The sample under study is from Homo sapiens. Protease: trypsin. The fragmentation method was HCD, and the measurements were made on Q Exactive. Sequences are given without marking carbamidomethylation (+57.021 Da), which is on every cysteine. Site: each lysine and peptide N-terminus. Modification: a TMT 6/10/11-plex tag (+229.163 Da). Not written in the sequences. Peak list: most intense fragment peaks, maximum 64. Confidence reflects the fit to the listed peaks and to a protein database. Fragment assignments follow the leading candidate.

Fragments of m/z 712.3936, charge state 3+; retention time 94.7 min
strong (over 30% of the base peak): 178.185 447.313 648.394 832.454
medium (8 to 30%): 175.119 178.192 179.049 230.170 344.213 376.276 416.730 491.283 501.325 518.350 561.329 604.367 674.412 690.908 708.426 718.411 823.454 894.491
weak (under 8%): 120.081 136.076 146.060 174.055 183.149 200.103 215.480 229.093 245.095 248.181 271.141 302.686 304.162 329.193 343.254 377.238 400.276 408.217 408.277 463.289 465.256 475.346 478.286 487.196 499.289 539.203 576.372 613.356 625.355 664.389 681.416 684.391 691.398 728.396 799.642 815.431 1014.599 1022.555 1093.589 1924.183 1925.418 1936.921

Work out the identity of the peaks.
376.28 → y1
447.31 → y2
518.35 → y3
708.43 → y4
823.45 → y5
894.49 → y6
1022.56 → y7
1093.59 → y8
344.21 → b1
491.28 → b2
604.37 → b3
718.41 → b4
832.45 → b5
501.33 → y3-NH3
691.40 → y4-NH3
815.43 → b5-NH3
463.29 → a2
576.37 → a3
200.10 → int AQ
229.09 → int NN
271.14 → int AQA
120.08 → immonium F
230.17 → intact tag

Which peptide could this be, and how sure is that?
NFINNPLAQADW(+3.99)AAK (prob. 0.90)